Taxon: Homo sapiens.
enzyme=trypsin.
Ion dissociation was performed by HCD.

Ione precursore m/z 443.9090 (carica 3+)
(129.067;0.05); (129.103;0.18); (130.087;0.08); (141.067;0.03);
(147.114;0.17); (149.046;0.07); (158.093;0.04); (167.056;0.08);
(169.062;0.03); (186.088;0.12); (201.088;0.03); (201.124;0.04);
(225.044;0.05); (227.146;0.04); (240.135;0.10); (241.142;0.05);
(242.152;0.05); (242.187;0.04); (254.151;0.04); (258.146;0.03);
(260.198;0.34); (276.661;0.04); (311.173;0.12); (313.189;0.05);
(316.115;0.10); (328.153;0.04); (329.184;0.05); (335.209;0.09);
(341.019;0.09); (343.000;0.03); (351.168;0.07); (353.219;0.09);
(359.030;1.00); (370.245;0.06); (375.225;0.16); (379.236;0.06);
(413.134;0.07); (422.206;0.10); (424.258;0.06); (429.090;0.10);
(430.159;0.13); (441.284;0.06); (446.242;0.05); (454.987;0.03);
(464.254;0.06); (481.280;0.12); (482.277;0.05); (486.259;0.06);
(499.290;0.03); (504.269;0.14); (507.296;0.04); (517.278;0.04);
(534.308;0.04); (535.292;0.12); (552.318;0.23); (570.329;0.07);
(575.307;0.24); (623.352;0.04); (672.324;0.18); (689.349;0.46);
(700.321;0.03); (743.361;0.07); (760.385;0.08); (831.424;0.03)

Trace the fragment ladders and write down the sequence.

The neutral mass calculated from the precursor m/z 443.9090 and charge 3+ is 1328.705 Da.

y ions: C-terminus first, starting mass water plus a proton (19.018):
y1 147.114: +128.096 = K
y2 260.198: +113.084 = L/I
y3 375.225: +115.027 = D
y4 504.269: +129.044 = E
y5 575.307: +71.038 = A
y6 689.349: +114.042 = N
y7 760.385: +71.036 = A
y8 831.424: +71.039 = A
MH+ exceeds the last y ion by 498.29, corresponding to a stretch that the mass alone does not identify

b ions read from the N-terminal end; the starting point is a proton (1.007):
b2 258.146: +257.139 = possibly E + K, or R + T
b4 499.290: +241.144 = possibly L/I + Q
b5 570.329: +71.039 = A

Putting the steps together: (257.139 Da)(241.144 Da)AANAEDLK. This is not a full sequence. I and L are not distinguished.

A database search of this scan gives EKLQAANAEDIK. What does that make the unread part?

257.139: EK, 257.138 by calculation
241.144: LQ, 241.143 by calculation
The whole peptide comes to 1328.694 Da, against 1328.705 measured.

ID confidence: high, 99%
Explained peaks: y1-H2O at 129.10, y1-NH3 at 130.09, y1 at 147.11, int(AN-CO) at 158.09, int(AN) at 186.09, int(AE) at 201.09, b2-H2O at 240.14, b4-H2O²⁺ at 241.14, int(LQ) at 242.15, y2-H2O at 242.19, b2 at 258.15, y2 at 260.20, b5-H2O²⁺ at 276.66, int(LQA) at 313.19, int(AED) at 316.12, b3-H2O at 353.22, int(KLQ) at 370.25, y3 at 375.23, int(NAED) at 430.16, int(KLQA) at 441.28, b4-H2O at 481.28, y4-H2O at 486.26, b4 at 499.29, y4 at 504.27, b5-H2O at 552.32, b5 at 570.33, y5 at 575.31, b6-H2O at 623.35, y6-NH3 at 672.32, y6 at 689.35, y7-NH3 at 743.36, y7 at 760.39, y8 at 831.42